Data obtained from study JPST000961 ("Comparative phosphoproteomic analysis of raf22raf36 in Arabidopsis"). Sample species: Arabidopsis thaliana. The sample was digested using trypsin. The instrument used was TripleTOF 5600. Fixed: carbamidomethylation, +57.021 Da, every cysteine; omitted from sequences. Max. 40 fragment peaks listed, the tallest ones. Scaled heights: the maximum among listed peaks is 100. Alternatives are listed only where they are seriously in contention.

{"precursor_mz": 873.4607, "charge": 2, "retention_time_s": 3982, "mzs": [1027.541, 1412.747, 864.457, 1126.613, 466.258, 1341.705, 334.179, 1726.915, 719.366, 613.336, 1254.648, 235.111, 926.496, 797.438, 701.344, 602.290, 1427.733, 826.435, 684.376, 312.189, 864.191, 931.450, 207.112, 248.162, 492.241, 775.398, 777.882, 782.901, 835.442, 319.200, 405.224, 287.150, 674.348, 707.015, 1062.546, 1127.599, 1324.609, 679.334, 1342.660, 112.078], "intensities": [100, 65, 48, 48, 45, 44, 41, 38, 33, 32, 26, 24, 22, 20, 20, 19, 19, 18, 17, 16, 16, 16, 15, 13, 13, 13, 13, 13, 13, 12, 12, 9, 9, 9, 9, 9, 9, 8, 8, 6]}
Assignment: SFVASQVTELAFFATK (confidence 99%)
PTMs: none; Share of listed intensity explained: 72%; Backbone bonds with an ion: 12 of 15; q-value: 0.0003; Neutral mass: 1744.907 Da; Termini: one end was not made by the enzyme; Order not fixed by the main ion series: S1-F2, E9-L10, T15-K16
Annotation:
- 248.162: y(2)
- 319.200: y(3)
- 466.258: y(4)
- 613.336: y(5)
- 684.376: y(6)
- 926.496: y(8)
- 1027.541: y(9)
- 1126.613: y(10)
- 1254.648: y(11)
- 1341.705: y(12)
- 1412.747: y(13)
- 235.111: b(2)
- 334.179: b(3)
- 492.241: b(5)
- 719.366: b(7)
- 1062.546: b(10)
- 1427.733: b(13)
- 602.290: b(6)-H2O
- 931.450: b(9)-H2O
- 207.112: a(2)
- 864.457: precursor-H2O²⁺